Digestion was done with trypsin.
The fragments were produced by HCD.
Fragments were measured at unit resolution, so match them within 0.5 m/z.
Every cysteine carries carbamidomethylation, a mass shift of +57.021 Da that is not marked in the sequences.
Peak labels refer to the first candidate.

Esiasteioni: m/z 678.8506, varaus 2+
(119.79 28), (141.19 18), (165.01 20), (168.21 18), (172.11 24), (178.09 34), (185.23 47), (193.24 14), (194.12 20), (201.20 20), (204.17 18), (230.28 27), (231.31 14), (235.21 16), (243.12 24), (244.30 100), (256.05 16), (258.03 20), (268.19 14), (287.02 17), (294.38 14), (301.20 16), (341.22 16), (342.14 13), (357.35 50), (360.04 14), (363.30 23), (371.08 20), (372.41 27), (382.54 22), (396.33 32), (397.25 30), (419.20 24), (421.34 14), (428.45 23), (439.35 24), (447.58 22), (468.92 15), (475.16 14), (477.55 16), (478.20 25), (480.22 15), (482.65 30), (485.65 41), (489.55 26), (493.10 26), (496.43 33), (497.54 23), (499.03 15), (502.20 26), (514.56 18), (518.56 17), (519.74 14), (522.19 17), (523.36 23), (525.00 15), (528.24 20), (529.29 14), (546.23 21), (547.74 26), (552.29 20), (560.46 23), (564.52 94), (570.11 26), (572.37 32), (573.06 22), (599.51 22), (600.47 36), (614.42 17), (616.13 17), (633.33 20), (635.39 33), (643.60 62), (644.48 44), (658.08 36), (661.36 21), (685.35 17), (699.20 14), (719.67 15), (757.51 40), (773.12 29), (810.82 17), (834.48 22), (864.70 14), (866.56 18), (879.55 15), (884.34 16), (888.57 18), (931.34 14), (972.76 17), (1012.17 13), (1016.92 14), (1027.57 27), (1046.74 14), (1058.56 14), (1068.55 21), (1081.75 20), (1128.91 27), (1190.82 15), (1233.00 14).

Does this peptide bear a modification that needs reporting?
No, nothing to report.

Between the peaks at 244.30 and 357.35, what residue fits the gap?
The distance between the peaks is 113.05, which fits the residue mass of leucine or isoleucine (L/I), 113.08.

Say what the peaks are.
- y2, 244.30
- y3, 357.35
- y6, 643.60
- y7, 757.51
- y10++, 564.52
- b2, 230.28
- b5, 600.47
- y5 or a5, 572.37

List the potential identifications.
QTPCLNASQLPK (confidence 98%)

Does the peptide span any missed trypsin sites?
No site was missed.

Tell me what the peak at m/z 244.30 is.
Peak at m/z 244.30, assigned y2: the last 2 residues (PK), charge 1+.